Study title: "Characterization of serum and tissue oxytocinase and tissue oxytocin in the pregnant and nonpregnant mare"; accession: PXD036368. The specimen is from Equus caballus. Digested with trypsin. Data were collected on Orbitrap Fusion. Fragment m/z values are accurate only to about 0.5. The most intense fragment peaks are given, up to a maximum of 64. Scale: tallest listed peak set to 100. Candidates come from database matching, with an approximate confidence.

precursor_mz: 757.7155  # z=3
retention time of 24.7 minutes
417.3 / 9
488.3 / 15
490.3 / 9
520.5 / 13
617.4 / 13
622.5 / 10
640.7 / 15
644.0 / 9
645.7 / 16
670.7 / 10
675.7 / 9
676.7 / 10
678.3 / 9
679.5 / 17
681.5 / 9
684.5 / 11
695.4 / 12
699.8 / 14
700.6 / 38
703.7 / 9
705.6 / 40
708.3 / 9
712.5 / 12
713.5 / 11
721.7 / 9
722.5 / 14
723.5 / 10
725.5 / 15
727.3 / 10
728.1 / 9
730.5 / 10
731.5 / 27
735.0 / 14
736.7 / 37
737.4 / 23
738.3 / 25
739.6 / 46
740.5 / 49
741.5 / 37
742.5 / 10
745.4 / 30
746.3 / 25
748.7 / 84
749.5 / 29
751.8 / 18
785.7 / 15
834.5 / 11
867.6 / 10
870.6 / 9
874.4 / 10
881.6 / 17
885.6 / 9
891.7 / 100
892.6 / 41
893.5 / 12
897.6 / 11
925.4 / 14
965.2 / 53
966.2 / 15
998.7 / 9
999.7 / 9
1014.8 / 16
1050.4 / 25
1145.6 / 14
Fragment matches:
- 681.5: y6
- 881.6: y8 +SL
- 785.7: y14 2+
- 891.7: y16 2+ +PD
- 965.2: y17 2+ +M[Oxidation]
- 1014.8: y18 2+ +V
- 700.6: y19 3+ +A
- 490.3: b5
- 739.6: b14 2+
Suggested sequence: ATAVM[Oxidation]PDGQFKDISLADYKGK (90%)
PTMs: oxidation on M5; Chemical formula: C100H159N25O33S; Error: -0.3 ppm; Intensity explained: 24%; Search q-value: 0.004; Source protein: Peroxiredoxin-1 (PRDX1, F6S6J4)